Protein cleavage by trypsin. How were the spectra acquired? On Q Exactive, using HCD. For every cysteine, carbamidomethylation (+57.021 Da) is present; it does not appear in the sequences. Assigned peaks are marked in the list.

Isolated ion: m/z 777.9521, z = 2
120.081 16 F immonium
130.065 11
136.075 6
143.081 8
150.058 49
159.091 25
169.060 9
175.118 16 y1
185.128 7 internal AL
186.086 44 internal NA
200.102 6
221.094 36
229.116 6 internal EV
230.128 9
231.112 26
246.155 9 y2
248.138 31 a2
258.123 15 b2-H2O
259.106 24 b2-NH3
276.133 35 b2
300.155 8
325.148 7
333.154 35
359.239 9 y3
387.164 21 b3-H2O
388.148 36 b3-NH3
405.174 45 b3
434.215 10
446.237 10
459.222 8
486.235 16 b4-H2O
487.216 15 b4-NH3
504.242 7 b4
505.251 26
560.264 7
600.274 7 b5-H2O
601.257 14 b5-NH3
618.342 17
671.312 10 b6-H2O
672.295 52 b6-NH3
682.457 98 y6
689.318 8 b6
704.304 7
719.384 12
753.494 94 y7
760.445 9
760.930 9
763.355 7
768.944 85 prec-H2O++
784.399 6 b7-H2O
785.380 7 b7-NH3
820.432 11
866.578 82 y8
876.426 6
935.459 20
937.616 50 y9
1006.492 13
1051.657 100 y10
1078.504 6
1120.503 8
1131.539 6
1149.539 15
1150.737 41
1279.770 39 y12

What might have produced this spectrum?
QFEVNALAPLLLAR
Conf.: high, 99%

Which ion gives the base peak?
The peak at m/z 1051.657 belongs to y10, i.e. the last 10 residues (NALAPLLLAR), charge 1+.